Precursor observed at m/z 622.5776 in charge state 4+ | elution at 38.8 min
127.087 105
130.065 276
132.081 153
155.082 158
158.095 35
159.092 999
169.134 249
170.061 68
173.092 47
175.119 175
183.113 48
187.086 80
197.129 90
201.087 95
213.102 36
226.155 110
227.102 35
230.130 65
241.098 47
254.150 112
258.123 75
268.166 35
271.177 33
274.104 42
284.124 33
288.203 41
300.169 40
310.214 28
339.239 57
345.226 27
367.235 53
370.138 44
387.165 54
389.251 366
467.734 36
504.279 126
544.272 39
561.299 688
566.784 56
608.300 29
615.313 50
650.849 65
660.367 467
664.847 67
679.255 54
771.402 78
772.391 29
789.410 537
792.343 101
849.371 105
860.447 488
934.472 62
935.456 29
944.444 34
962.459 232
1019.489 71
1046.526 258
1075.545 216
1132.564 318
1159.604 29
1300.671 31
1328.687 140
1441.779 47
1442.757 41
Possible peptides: {"GPEEEHLGILGPVIWAEVGDTIR": "99%"}
Theoretical neutral mass: 2486.2805 Da
Precursor error: +0.3 ppm
Protein: Ceruloplasmin (CP, P00450)
Order not shown by the fragments: G1-P2, E4-G8
Fragment annotation:
m/z 127.087: a2
m/z 155.082: b2
m/z 158.095: y1-NH3
m/z 159.092: imm. W
m/z 169.134: internal-PV-CO
m/z 173.092: internal-AE-CO
m/z 175.119: y1
m/z 197.129: internal-PV
m/z 201.087: internal-AE
m/z 227.102: internal-PE
m/z 230.130: internal-WA-CO
m/z 254.150: internal-GPV
m/z 258.123: internal-WA
m/z 268.166: internal-LGP
m/z 271.177: y2-NH3
m/z 274.104: internal-GDT
m/z 284.124: b3
m/z 288.203: y2
m/z 300.169: internal-IW
m/z 310.214: internal-PVI
m/z 367.235: internal-LGPV
m/z 387.165: internal-WAE
m/z 389.251: y3
m/z 504.279: y4
m/z 544.272: y5-NH3
m/z 561.299: y5
m/z 566.784: b11^2
m/z 615.313: b12^2
m/z 660.367: y6
m/z 664.847: b13^2
m/z 771.402: y7-H2O
m/z 772.391: y7-NH3
m/z 789.410: y7
m/z 849.371: b8
m/z 860.447: y8
m/z 944.444: b9-H2O
m/z 962.459: b9
m/z 1046.526: y9
m/z 1075.545: b10
m/z 1132.564: b11
m/z 1159.604: y10
m/z 1328.687: b13
m/z 1441.779: b14

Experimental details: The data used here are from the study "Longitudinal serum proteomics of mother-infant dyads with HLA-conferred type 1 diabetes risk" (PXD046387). This one is from Homo sapiens. Serum proteomes were profiled longitudinally in mother-infant dyads with HLA-conferred type 1 diabetes susceptibility, where infants were weaned to extensively hydrolyzed or regular infant formula. Maternal samples were taken in pregnancy, at delivery and postpartum, and infant samples from cord blood onward, to study feeding effects, dyad correlations and perinatal and age-related changes. Recorded for this sample: material: serum; clinical group: HLA-conferred type 1 diabetes risk. Digestion was done with trypsin. Recorded with HCD fragmentation (instrument: Q Exactive HF).